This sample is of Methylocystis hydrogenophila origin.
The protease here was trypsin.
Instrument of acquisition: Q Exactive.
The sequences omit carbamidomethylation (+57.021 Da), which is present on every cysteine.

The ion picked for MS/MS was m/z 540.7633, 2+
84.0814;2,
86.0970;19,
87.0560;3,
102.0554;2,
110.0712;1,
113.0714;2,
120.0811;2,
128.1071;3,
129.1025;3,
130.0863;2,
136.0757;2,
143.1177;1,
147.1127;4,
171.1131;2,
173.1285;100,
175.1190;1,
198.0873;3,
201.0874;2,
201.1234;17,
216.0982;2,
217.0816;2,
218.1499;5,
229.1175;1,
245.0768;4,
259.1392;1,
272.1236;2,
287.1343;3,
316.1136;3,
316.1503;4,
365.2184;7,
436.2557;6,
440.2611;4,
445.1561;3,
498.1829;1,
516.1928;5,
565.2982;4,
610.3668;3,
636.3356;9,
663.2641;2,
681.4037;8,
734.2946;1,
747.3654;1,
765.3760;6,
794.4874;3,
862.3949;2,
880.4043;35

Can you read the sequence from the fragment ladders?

The precursor is at m/z 540.7633, its charge is 2+, and its neutral mass is 1079.512 Da.

With water plus a proton (19.018) as the starting point, the y ladder from the C-terminus reads:
y1 147.1127: +128.0949 = K
y2 218.1499: +71.0372 = A
y3 365.2184: +147.0685 = F
y4 436.2557: +71.0373 = A
y5 565.2982: +129.0425 = E
y6 636.3356: +71.0374 = A
y7 765.3760: +129.0404 = E
y8 880.4043: +115.0283 = D
Beyond the last y ion, up to the whole peptide (MH+): 200.12 = a gap that may be L/I + S, or T + V (this step gives no order)

b ions read from the N-terminal end; the starting point is a proton (1.007):
b2 201.1234: +200.1161 = a gap that may be L/I + S, or T + V (this step gives no order)
b3 316.1503: +115.0269 = D

From these steps alone: <gap 200.1161>DEAEAFAK.

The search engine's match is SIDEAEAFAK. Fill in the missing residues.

200.1161 Da is SI, whose residues add up to 200.116.
Its calculated mass is 1079.514 Da, and the precursor gives 1079.512.

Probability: 99%
Fragment ions:
147.1127 y1
218.1499 y2
365.2184 y3
436.2557 y4
565.2982 y5
636.3356 y6
765.3760 y7
880.4043 y8
201.1234 b2
316.1503 b3
129.1025 y1-H2O
130.0863 y1-NH3
747.3654 y7-H2O
862.3949 y8-H2O
173.1285 a2
201.0874 internal-EA
217.0816 internal-DE-CO
229.1175 internal-ID
245.0768 internal-DE
272.1236 internal-AEA
316.1136 internal-DEA
445.1561 internal-DEAE
84.0814 K-NH3 immonium
86.0970 L/I immonium
102.0554 E immonium
120.0811 F immonium